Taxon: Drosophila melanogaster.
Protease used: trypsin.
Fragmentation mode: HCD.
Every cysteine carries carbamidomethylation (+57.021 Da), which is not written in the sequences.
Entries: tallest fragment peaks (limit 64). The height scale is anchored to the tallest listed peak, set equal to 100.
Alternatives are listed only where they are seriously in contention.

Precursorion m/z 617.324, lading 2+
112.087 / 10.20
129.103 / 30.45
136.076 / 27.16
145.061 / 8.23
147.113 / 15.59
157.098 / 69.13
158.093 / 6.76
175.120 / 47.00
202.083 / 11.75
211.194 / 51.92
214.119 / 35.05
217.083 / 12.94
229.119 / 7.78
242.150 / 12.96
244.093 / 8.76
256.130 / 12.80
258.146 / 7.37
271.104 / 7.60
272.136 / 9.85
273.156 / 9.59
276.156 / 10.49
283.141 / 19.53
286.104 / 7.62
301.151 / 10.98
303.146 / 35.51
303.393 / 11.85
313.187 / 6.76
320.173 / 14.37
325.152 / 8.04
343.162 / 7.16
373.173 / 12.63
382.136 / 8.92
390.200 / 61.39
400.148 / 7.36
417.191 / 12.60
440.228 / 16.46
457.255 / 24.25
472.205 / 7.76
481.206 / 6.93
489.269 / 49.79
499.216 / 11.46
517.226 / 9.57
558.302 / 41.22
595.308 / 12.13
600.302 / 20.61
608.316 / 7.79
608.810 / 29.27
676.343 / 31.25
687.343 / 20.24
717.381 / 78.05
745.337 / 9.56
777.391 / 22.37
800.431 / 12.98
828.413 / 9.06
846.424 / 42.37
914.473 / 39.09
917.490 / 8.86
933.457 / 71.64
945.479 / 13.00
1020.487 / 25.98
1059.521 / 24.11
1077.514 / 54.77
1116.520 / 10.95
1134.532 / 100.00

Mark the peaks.
112.09 is Imm-R-17; 136.08 is Imm-Y; 158.09 is y1-17; 175.12 is y1; 272.14 is y2-17; 283.14 is PAN internal; 303.15 is b2-17; 320.17 is b2; 417.19 is b3-17; 440.23 is y4-17; 457.26 is y4; 558.30 is y5; 608.32 is precursor-18^2+; 608.81 is precursor-17^2+; 676.34 is b5; 687.34 is y6; 777.39 is b6; 800.43 is y7; 914.47 is y8; 917.49 is a8; 945.48 is b8; 1059.52 is b9

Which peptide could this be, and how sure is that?
YRNLETPANR
How sure: confident, 99%
Probably co-isolated: VGGSSEVEVNEK, charge 2, m/z 617.30; its peaks: 147.11 is y1; 157.10 is b2; 214.12 is b3; 276.16 is y2; 301.15 is b4; 390.20 is y3; 489.27 is y4; 517.23 is b6; 717.38 is y6; 745.34 is b8; 846.42 is y7; 933.46 is y8; 1020.49 is y9; 1077.51 is y10; 1134.53 is y11